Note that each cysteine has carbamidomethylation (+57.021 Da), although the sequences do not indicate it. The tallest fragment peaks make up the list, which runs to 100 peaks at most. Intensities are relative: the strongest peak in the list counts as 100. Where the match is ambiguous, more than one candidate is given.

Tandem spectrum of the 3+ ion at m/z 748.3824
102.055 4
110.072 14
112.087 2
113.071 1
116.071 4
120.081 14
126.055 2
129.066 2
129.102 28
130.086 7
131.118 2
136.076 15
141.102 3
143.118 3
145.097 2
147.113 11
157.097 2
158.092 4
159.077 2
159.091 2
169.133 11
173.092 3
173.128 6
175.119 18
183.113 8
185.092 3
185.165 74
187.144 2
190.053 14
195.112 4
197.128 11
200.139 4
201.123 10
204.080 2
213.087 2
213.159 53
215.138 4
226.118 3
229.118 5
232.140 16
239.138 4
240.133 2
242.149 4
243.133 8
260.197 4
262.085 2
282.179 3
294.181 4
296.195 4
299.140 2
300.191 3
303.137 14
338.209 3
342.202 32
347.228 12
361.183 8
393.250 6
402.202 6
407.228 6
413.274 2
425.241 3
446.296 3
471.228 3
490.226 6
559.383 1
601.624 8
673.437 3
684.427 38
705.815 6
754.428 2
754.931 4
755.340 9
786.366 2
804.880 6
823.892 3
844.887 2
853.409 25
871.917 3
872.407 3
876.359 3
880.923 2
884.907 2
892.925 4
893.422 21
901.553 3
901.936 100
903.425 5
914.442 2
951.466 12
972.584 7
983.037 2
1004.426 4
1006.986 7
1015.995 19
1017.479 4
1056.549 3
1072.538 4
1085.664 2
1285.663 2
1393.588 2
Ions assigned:
175.119: y1
232.140: y2
361.183: y3
490.226: y4
876.359: y7
1004.426: y8
705.815: y11^2
804.880: y13^2
853.409: y14^2
901.936: y15^2
951.466: y16^2
1015.995: y17^2
1072.538: y18^2
213.159: b2
342.202: b3
158.092: y1-NH3
1393.588: y11-NH3
892.925: y15-H2O^2
893.422: y15-NH3^2
1006.986: y17-H2O^2
185.165: a2
169.133: internal VP-CO
195.112: internal PP
197.128: internal VP
201.123: internal EV-CO
215.138: internal LE-CO
229.118: internal EV
243.133: internal LE
294.181: internal VPP
296.195: internal PVV
393.250: internal VPPV
102.055: Imm-E
112.087: Imm-R-NH3
136.076: Imm-Y
Rank 1: VLEVPPVVYSRQEQEEEGR
Estimated probability: 0.99
Modified residues: none
Elemental formula: C97H155N27O34
Precursor mass error: +1.1 ppm
Bonds covered: 13 of 18
Protein: Cytosolic acyl coenzyme A thioester hydrolase (ACOT7, O00154)
Location: 173-191
Species: Homo sapiens
Measured neutral mass: 2242.125 Da
Order not fixed by the main ion series: Y9-R11, E13-E15

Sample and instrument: Organism of origin: Homo sapiens. Conditions of this sample: material: primary fibroblasts; treatment: untreated control; extract: cytoplasmic fraction; method: LC-MS/MS data-dependent, Q Exactive, label-free. The digest was prepared with trypsin. MS/MS fragmentation: HCD.